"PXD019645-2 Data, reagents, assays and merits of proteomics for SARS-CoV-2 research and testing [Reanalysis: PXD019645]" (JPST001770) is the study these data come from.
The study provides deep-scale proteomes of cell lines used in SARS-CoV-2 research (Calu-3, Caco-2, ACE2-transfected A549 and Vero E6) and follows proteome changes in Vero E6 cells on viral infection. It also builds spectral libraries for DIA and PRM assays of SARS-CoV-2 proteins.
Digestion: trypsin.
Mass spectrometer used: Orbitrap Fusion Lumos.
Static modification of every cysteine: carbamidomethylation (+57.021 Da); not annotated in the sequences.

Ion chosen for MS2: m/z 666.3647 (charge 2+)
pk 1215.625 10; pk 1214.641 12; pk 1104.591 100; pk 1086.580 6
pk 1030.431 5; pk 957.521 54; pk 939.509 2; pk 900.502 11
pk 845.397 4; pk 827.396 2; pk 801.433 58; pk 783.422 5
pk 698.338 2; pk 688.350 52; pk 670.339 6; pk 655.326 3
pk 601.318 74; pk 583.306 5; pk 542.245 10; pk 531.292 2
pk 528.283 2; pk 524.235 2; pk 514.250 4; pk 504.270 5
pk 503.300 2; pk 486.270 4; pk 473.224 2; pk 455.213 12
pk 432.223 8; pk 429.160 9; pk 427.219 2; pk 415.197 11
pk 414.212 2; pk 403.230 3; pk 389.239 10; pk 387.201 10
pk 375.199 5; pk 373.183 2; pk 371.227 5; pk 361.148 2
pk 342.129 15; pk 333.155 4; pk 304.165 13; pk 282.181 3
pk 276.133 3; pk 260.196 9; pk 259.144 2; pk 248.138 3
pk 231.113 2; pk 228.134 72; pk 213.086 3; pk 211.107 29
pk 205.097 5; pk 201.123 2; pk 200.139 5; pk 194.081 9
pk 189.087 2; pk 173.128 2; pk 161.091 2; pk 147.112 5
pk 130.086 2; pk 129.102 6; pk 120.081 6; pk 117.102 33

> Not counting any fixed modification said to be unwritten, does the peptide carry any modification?
No modification to report.

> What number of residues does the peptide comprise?
Residue count: 12.

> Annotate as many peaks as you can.
147.112 -> y1 +K; 260.196 -> y2 +L; 389.239 -> y3 +E; 504.270 -> y4 +D; 601.318 -> y5 +P; 688.350 -> y6 +S; 801.433 -> y7 +L; 900.502 -> y8 +V; 957.521 -> y9 +G; 1104.591 -> y10 +F; 228.134 -> b2 +VQ; 375.199 -> b3 +F; 432.223 -> b4 +G; 531.292 -> b5 +V; 129.102 -> y1-H2O; 130.086 -> y1-NH3; 371.227 -> y3-H2O; 583.306 -> y5-H2O; 670.339 -> y6-H2O; 783.422 -> y7-H2O; 939.509 -> y9-H2O; 1086.580 -> y10-H2O; 1214.641 -> y11-H2O; 1215.625 -> y11-NH3; 211.107 -> b2-NH3; 414.212 -> b4-H2O; 415.197 -> b4-NH3; 200.139 -> a2; 503.300 -> a5; 173.128 -> int(LS-CO); 201.123 -> int(LS); 205.097 -> int(FG); 213.086 -> int(PD); 248.138 -> int(QF-CO); 276.133 -> int(QF); 304.165 -> int(FGV); 333.155 -> int(QFG); 342.129 -> int(PDE); 429.160 -> int(SPDE); 455.213 -> int(PDEL); 120.081 -> imm. F

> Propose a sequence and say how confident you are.
* VQFGVLSPDELK (99%)

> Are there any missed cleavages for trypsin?
Missed cleavages: none.

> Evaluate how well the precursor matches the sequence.
The computed m/z is 666.3639; the error is therefore +1.2 ppm.